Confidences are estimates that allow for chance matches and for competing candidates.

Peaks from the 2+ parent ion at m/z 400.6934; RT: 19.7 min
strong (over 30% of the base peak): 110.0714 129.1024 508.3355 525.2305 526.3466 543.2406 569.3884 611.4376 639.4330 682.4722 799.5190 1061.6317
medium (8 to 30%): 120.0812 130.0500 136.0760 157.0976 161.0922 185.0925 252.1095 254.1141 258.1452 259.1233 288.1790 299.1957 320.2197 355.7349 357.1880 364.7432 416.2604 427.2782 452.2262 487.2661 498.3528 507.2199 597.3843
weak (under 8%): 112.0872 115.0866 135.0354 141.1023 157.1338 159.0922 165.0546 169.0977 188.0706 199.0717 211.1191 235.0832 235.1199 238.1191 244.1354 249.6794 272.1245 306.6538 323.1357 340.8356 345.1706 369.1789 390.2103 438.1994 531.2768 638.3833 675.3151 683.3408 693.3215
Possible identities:
1. SPSPSSPAA [99%]
Molecular formula: C33H53N9O14
Monoisotopic mass: 799.3712 Da
Error: +1.3 ppm
Cleavages seen: 5 of 8
Protein match: Peroxisomal membrane protein PEX14 (PEX14, O75381)
Position in protein: 247-255
Species: Homo sapiens
Measured neutral mass: 799.372 Da
Order not shown by the fragments: S1-P2
Fragment matches:
161.0922: y2
258.1452: y3
185.0925: b2
272.1245: b3
369.1789: b4
543.2406: b6
254.1141: b3-H2O
438.1994: b5-H2O
525.2305: b6-H2O
693.3215: b8-H2O
157.0976: a2

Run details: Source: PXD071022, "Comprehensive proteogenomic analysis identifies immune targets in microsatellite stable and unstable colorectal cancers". The specimen is from Homo sapiens. Sample conditions: material: primary tumor tissue (colon); clinical group: colorectal adenocarcinoma; extract: HLA class I peptides (W6/32 immunoprecipitation). Digestion: none; peptides measured without protease treatment. These spectra were measured on Orbitrap Ascend.